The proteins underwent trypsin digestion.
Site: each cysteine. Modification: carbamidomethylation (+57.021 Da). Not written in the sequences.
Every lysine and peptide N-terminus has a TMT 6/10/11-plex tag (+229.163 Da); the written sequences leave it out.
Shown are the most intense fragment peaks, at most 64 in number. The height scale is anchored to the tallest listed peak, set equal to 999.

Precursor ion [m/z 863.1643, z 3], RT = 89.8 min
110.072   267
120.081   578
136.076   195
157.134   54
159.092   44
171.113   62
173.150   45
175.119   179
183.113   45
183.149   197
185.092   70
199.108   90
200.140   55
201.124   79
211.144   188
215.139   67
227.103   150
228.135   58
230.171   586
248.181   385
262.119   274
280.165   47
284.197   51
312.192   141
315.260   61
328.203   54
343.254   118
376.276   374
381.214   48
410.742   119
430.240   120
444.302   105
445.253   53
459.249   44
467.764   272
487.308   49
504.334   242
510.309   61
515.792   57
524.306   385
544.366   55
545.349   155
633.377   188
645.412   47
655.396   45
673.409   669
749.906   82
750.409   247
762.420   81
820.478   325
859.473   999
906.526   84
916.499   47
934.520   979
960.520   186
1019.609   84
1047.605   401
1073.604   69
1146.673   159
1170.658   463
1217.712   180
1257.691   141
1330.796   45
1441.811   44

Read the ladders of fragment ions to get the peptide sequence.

The precursor has m/z 863.1643 and charge 3+, which gives a neutral mass of 2586.471 Da.

Here is the y series, read from the C-terminus and starting from water plus a proton (19.018):
y1 376.276: +357.258 = K(+229.16)
y2 504.334: +128.058 = Q
y3 633.377: +129.043 = E
y4 762.420: +129.043 = E
y5 859.473: +97.053 = P
y6 960.520: +101.047 = T
y7 1073.604: +113.084 = L/I
y8 1170.658: +97.054 = P
y9 1257.691: +87.033 = S
y11 1441.811: +184.120 = a gap that could be A + L/I
Beyond the last y ion, up to the whole peptide (MH+): 1145.67 = an unassigned stretch

Start at 1.007 (a proton) and follow the b series from the N-terminus:
b1 343.254: +342.247 = L/I with the terminal +229.16
b2 444.302: +101.048 = T
b3 545.349: +101.047 = T
b4 673.409: +128.060 = Q
b5 820.478: +147.069 = F
b6 934.520: +114.042 = N
b7 1047.605: +113.085 = L/I
b8 1146.673: +99.068 = V
b9 1217.712: +71.039 = A
b10 1330.796: +113.084 = L/I

LTTQFNIVALSPLTPEEQK, calculated mass 2586.467 Da, is the peptide that was matched. These steps cannot tell L from I.

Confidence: 0.99
Interpreted peaks:
120.081 → F immonium
171.113 → internal-VA
183.113 → internal-LS-H2O
183.149 → internal-PL-CO
185.092 → internal-SP
199.108 → internal-TP
200.140 → internal-NI-CO
201.124 → internal-LS
211.144 → internal-PL
215.139 → internal-LT
227.103 → internal-PE
228.135 → internal-NI
230.171 → intact tag
262.119 → internal-FN
284.197 → internal-IVA
312.192 → internal-PLT
315.260 → a1
343.254 → b1
376.276 → y1
430.240 → y5^2
444.302 → b2
487.308 → y2-NH3
504.334 → y2
545.349 → b3
633.377 → y3
645.412 → a4
655.396 → b4-H2O
673.409 → b4
762.420 → y4
820.478 → b5
859.473 → y5
906.526 → a6
934.520 → b6
960.520 → y6
1019.609 → a7
1047.605 → b7
1073.604 → y7
1146.673 → b8
1170.658 → y8
1217.712 → b9
1257.691 → y9
1330.796 → b10
1441.811 → y11